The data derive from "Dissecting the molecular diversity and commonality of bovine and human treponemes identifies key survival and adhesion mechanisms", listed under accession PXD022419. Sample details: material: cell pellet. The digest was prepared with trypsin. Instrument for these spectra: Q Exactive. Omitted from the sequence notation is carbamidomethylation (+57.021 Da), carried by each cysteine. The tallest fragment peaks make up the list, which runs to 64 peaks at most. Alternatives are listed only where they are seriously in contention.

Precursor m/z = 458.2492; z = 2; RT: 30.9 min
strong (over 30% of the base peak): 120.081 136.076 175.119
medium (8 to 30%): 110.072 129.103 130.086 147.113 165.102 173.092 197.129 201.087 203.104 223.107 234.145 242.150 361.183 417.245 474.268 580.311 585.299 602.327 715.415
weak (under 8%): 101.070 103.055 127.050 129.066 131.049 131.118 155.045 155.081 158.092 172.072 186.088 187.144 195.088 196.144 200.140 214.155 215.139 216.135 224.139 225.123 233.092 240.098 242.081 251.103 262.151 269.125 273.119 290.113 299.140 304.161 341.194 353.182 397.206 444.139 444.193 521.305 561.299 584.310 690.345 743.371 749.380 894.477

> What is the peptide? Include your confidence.
AEIQIADR
P(correct): 99%

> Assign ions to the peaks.
Imm-Q: 101.070
y1-17: 158.092
a2: 173.092
y1: 175.119
b2: 201.087
y2-17: 273.119
y3: 361.183
y4: 474.268
y5-17: 585.299
y5: 602.327
y6: 715.415